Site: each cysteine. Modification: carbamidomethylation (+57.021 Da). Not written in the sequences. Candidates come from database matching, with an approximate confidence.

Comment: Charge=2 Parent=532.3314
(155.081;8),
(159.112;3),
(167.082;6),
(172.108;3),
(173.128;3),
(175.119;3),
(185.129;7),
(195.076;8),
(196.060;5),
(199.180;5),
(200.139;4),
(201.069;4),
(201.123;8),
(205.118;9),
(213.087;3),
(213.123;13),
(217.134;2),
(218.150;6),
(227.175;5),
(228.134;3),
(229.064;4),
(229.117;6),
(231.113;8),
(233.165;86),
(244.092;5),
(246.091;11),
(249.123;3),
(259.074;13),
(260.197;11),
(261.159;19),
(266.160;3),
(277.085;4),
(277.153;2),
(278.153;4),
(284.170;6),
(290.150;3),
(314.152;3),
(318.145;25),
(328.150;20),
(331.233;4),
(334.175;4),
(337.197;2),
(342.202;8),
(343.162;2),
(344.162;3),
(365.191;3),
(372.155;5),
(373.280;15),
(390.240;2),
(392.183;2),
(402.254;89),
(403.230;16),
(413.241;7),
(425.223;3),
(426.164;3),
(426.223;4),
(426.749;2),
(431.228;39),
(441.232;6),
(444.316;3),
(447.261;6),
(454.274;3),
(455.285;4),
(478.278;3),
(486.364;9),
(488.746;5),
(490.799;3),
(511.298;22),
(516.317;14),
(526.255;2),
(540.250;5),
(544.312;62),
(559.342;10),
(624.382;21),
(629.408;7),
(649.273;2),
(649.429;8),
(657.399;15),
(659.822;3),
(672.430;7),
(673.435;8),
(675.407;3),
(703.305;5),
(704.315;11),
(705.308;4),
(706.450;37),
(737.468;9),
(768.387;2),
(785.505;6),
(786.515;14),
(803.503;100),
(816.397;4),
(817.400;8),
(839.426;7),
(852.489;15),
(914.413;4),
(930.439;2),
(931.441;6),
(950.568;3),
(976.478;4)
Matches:
- IFPGYILIK, 0.99
Mods: none
Chemical formula: C55H86N10O11
Calculated mass: 1062.6478 Da
Intensity explained: 51%
Backbone bonds with an ion: 7 of 8
Protein match: Transcription termination/antitermination protein NusG (nusG, O67757)
Position in protein: 134-142
Organism: Aquifex aeolicus
Measured neutral mass: 1062.648 Da
Residues the ladder does not order: I8-K9
Fragment assignments:
260.197 → y2
373.280 → y3
486.364 → y4
649.429 → y5
706.450 → y6
803.503 → y7
402.254 → y7++
950.568 → y8
261.159 → b2
233.165 → a2
318.145 → internal PGY
334.175 → internal GYI
390.240 → internal YIL
431.228 → internal PGYI
447.261 → internal GYIL
544.312 → internal PGYIL
657.399 → internal PGYILI

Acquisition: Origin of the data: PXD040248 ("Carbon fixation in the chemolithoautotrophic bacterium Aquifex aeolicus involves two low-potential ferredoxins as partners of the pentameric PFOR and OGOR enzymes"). Taxon: Aquifex aeolicus. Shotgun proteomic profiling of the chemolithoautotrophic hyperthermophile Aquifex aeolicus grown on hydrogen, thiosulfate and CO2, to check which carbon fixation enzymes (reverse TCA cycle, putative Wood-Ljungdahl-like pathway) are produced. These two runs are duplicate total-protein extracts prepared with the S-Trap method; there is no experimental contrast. Digestion was done with trypsin. The spectra come from Q Exactive, and fragmentation was by HCD.